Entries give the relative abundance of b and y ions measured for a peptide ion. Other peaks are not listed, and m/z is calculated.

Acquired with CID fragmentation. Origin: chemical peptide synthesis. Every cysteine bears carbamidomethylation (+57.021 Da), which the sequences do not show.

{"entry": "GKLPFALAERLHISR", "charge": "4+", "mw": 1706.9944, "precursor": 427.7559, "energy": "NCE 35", "mz_array": [186.124, 261.165, 262.151, 299.208, 307.687, 327.858, 364.229, 365.552, 375.235, 389.232, 391.243, 396.261, 399.747, 438.254, 445.263, 455.764, 470.605, 482.958, 491.283, 508.300, 542.319, 543.329, 547.825, 583.344, 598.861, 614.366, 656.878, 667.391, 705.404, 727.450], "intensity_array": [90, 20, 20, 90, 60, 100, 90, 450, 50, 150, 40, 40, 30, 40, 60, 170, 1000, 30, 760, 970, 20, 90, 420, 210, 30, 210, 150, 40, 30, 30], "ann": ["b2", "y6+++", "y2", "b3", "b6++", "y8+++", "b7++", "y9+++", "y3", "y10+++", "y6++", "b4", "b8++", "y11+++", "b12+++", "y7++", "y12+++", "b13+++", "y8++", "y13+++", "b10++", "b5", "y9++", "y10++", "b11++", "b6", "y11++", "b12++", "y12++", "b7"]}

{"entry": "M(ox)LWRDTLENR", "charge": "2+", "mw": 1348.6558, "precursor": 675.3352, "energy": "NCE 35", "mz_array": [289.162, 632.336, 718.334, 1061.508], "intensity_array": [800, 1000, 600, 800], "ann": ["y2", "y5", "b5", "b8"]}

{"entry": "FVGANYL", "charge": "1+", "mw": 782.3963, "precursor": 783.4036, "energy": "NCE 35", "mz_array": [247.144, 295.165, 304.166, 375.203, 409.208, 480.245, 489.246, 537.267, 636.335, 652.309], "intensity_array": [23, 34, 34, 68, 102, 34, 284, 216, 57, 1000], "ann": ["b2", "y2", "b3", "b4", "y3", "y4", "b5", "y5", "y6", "b6"]}

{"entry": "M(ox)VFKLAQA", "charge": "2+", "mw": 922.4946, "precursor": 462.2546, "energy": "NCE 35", "mz_array": [218.114, 247.111, 289.151, 353.701, 394.180, 402.235, 417.731, 522.274, 530.330, 635.359, 677.398, 706.396, 776.466, 834.454], "intensity_array": [70, 150, 30, 30, 90, 40, 1000, 30, 80, 50, 460, 190, 20, 40], "ann": ["y2", "b2", "y3", "b6++", "b3", "y4", "b7++", "b4", "y5", "b5", "y6", "b6", "y7", "b7"]}

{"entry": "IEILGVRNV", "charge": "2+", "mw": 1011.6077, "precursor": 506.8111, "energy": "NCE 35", "mz_array": [232.129, 243.134, 244.153, 356.218, 385.748, 388.230, 448.272, 469.302, 487.299, 526.324, 544.320, 625.392, 657.404, 770.488, 781.493, 895.536, 899.531], "intensity_array": [40, 570, 60, 520, 120, 270, 100, 320, 160, 70, 1000, 130, 580, 680, 110, 20, 30], "ann": ["y2", "b2", "y4++", "b3", "y7++", "y3", "b8++", "b4", "y4", "b5", "y5", "b6", "y6", "y7", "b7", "b8", "y8"]}

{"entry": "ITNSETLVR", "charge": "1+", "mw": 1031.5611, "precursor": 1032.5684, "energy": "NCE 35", "mz_array": [387.271, 416.214, 488.319, 545.257, 617.362, 646.304, 704.394, 759.388, 818.437, 858.457, 919.484], "intensity_array": [100, 10, 1000, 80, 80, 130, 180, 80, 180, 90, 80], "ann": ["y3", "b4", "y4", "b5", "y5", "b6", "y6", "b7", "y7", "b8", "y8"]}

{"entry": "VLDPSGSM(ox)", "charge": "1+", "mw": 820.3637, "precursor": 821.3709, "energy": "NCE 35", "mz_array": [310.107, 397.139, 494.192, 512.271, 569.293, 609.218, 656.325], "intensity_array": [30, 40, 1000, 60, 100, 550, 350], "ann": ["y3", "y4", "y5", "b5", "b6", "y6", "b7"]}

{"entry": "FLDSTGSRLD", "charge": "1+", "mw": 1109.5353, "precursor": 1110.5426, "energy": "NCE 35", "mz_array": [490.262, 621.288, 648.331, 735.363, 850.390, 864.421, 977.505], "intensity_array": [20, 10, 30, 1000, 60, 300, 200], "ann": ["y4", "b6", "y6", "y7", "y8", "b8", "b9"]}

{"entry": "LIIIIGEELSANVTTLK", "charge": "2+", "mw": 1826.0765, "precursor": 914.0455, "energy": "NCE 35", "mz_array": [260.197, 340.259, 361.245, 453.344, 462.292, 538.303, 561.361, 566.428, 623.449, 631.335, 675.404, 687.877, 744.419, 746.441, 752.492, 800.961, 833.473, 857.503, 881.534, 946.557, 994.618, 1075.599, 1081.650, 1152.688, 1204.642, 1261.663, 1266.730, 1365.799, 1374.747, 1466.846, 1487.832, 1567.894, 1680.978], "intensity_array": [10, 170, 230, 250, 370, 50, 140, 160, 60, 20, 670, 60, 90, 780, 90, 110, 1000, 40, 540, 370, 570, 230, 450, 140, 210, 720, 90, 410, 190, 250, 50, 40, 50], "ann": ["y2", "b3", "y3", "b4", "y4", "y10++", "y5", "b5", "b6", "y12++", "y6", "y13++", "y14++", "y7", "b7", "y15++", "y8", "y16++", "b8", "y9", "b9", "y10", "b10", "b11", "y11", "y12", "b12", "b13", "y13", "b14", "y14", "b15", "b16"]}

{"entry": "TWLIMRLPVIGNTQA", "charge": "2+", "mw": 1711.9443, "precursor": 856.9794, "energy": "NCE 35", "mz_array": [288.134, 319.161, 401.218, 433.204, 490.226, 514.302, 600.332, 603.310, 612.370, 645.343, 656.874, 697.902, 702.378, 713.416, 748.426, 799.431, 801.444, 806.456, 812.456, 912.515, 914.528, 1011.581, 1068.616, 1110.649, 1199.656, 1223.733, 1280.755, 1312.741, 1394.798, 1425.825, 1495.845], "intensity_array": [40, 30, 100, 10, 170, 90, 10, 370, 20, 20, 40, 20, 20, 60, 130, 760, 320, 30, 250, 180, 910, 20, 110, 640, 130, 1000, 80, 60, 80, 30, 80], "ann": ["b2", "y3", "b3", "y4", "y5", "b4", "y11++", "y6", "b10++", "b5", "y12++", "b12++", "y7", "y13++", "b13++", "y8", "b6", "y14++", "b14++", "y9", "b7", "b8", "y10", "b9", "y11", "b10", "b11", "y12", "b12", "y13", "b13"]}

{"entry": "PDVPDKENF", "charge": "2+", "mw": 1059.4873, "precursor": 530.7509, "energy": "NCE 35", "mz_array": [166.086, 213.087, 280.129, 312.155, 375.177, 391.190, 409.208, 424.711, 448.211, 524.235, 537.267, 652.330, 749.346, 781.373, 848.415, 895.416, 963.442], "intensity_array": [20, 510, 20, 490, 20, 20, 30, 40, 80, 30, 20, 40, 1000, 20, 180, 40, 40], "ann": ["y1", "b2", "y2", "b3", "y6++", "b7++", "b4", "y7++", "b8++", "b5", "y4", "b6", "y6", "b7", "y7", "b8", "y8"]}